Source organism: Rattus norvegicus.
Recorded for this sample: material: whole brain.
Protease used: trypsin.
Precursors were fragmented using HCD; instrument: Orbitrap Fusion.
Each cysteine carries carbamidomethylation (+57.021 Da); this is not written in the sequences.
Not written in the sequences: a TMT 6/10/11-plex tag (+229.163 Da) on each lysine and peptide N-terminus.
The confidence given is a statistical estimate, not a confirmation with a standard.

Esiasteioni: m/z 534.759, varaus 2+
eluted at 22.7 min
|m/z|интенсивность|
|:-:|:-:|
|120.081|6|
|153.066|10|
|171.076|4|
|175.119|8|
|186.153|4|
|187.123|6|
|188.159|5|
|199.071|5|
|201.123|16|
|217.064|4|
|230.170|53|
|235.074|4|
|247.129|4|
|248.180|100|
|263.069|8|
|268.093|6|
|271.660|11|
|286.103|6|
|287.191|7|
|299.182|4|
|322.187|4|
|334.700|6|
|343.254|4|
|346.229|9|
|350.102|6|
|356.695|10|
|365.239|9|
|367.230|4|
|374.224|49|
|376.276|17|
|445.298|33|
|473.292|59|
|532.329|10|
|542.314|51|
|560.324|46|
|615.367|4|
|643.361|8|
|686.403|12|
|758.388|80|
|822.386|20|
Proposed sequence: GSVSM(+15.99)DLD (95%)
Calculated mass: 1067.5008 Da | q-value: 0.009 | Protein match: Heat shock protein 105 kDa (Hsph1, Q66HA8) | Residues: 851-858 | Precursor neutral mass: 1067.503 Da | Residues the ladder does not order: M5-D6, L7-D8
Assigned peaks: 230.17 tag ion; 247.13 y2; 287.19 b1; 346.23 a2; 350.10 internal SM(+15.99)D; 374.22 b2; 445.30 a3; 473.29 b3; 532.33 a4; 542.31 b4-18; 560.32 b4; 643.36 b5-64; 758.39 b6-64; 822.39 b6